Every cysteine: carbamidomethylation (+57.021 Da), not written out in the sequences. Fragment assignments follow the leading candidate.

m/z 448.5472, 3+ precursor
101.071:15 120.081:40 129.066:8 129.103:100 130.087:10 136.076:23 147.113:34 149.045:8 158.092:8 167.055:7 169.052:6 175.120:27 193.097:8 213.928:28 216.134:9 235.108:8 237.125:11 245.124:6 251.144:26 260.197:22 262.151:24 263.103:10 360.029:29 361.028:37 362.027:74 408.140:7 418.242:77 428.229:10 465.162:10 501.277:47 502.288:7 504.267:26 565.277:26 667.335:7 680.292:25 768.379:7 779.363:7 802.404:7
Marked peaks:
418.242: y4+
501.277: y5-CH4SO+
120.081: immonium F
175.120: y1+
565.277: y5+
680.292: b6+
262.151: y2+
465.162: int FDSD
216.134: b2+
158.092: y1-NH3+
779.363: b7+
802.404: y8-CH4SO+
245.124: y2-NH3+
Candidate sequences:
1. SKFDSDVM(ox)GVSR (99%)
Formula: C55H90N16O21S
Backbone bonds with an ion: 6 of 11
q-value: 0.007
Species: Dreissena polymorpha
Stretches of unproven order: S1-K2, F3-D6, G9-V10

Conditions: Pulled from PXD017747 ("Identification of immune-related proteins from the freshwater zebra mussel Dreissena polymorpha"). Species: Dreissena polymorpha. Digested with trypsin. Acquired on Q Exactive HF.